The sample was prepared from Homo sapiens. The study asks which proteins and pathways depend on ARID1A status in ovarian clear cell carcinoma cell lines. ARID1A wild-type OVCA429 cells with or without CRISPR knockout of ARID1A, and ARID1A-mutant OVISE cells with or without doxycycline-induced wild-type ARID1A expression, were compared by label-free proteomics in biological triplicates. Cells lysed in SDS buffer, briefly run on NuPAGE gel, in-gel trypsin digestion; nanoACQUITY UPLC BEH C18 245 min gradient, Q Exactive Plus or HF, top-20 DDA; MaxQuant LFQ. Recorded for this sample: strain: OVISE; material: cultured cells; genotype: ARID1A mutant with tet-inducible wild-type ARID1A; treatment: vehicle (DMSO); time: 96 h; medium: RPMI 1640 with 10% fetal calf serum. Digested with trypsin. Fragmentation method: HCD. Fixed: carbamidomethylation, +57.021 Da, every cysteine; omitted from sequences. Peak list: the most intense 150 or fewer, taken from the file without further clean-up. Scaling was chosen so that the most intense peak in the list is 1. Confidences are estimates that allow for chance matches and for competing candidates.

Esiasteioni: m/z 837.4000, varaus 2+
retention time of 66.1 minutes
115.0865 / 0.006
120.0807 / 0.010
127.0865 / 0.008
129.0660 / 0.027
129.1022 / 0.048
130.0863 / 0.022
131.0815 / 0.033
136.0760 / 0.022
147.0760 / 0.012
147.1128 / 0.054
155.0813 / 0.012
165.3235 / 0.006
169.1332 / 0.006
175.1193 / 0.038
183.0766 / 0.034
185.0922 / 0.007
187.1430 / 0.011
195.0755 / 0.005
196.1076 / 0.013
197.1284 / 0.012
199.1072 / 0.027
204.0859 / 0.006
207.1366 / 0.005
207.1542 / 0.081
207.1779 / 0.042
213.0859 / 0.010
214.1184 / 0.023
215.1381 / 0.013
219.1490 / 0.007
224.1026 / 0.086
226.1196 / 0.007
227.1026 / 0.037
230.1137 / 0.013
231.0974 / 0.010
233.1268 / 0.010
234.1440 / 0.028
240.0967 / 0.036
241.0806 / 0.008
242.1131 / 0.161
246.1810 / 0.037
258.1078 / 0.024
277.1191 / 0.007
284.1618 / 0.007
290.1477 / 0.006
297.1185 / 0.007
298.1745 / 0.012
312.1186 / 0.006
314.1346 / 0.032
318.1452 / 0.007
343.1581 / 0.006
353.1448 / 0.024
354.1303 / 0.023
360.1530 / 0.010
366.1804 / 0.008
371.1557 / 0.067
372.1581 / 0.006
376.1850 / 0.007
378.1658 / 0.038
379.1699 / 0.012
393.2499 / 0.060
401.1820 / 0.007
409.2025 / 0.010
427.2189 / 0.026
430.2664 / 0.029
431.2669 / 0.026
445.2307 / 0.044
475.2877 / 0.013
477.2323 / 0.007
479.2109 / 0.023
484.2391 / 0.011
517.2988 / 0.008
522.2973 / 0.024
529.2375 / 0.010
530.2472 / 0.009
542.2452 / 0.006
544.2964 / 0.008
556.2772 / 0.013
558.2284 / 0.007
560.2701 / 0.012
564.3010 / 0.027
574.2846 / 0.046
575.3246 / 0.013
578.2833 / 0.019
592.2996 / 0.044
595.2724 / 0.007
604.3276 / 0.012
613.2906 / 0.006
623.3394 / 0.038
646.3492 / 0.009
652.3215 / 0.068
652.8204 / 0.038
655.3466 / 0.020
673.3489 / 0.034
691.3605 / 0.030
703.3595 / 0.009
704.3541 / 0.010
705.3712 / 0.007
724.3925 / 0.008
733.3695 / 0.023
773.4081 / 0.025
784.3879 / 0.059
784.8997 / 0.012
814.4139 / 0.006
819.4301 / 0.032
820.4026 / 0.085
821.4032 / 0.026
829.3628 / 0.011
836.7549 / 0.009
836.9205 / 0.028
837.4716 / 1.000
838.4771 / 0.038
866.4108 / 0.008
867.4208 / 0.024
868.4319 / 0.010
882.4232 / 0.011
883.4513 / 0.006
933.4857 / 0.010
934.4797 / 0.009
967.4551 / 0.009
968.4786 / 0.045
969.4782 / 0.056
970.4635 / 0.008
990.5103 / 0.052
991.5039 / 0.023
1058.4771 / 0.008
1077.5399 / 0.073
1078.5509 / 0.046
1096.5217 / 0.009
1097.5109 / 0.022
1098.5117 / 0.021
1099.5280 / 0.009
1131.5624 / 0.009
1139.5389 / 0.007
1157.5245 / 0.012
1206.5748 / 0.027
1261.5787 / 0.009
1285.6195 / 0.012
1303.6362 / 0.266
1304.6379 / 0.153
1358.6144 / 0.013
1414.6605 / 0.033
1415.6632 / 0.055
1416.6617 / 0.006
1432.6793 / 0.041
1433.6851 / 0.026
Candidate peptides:
1. [Acetyl]-AQEPESGLSEETQVK | 99%
Modified residues: acetylation on the N-terminus | Theoretical neutral mass: 1672.7792 Da | Mass error: +3.7 ppm | Cleavages seen: 12 of 14
Matched peaks:
  147.1128 y1
  246.1810 y2
  475.2877 y4
  604.3276 y5
  733.3695 y6
  820.4026 y7
  933.4857 y8
  990.5103 y9
  1077.5399 y10
  1206.5748 y11
  1303.6362 y12
  652.3215 y12++
  1432.6793 y13
  242.1131 b2
  371.1557 b3
  129.1022 y1-H2O
  130.0863 y1-NH3
  1285.6195 y12-H2O
  1414.6605 y13-H2O
  1415.6632 y13-NH3
  224.1026 b2-H2O
  353.1448 b3-H2O
  354.1303 b3-NH3
  214.1184 a2
  343.1581 a3
  199.1072 int. EP-CO
  213.0859 int. ET-H2O
  227.1026 int. EP
  230.1137 int. TQ
  231.0974 int. ET
  240.0967 int. QE-H2O
  258.1078 int. QE
  314.1346 int. PES
  484.2391 int. PESGL
  372.1581 b3 M+1
  652.8204 y12++ M+1
  821.4032 y7 M+1
  1078.5509 y10 M+1
  1304.6379 y12 M+1
  1416.6617 y13-NH3 M+1
  1433.6851 y13 M+1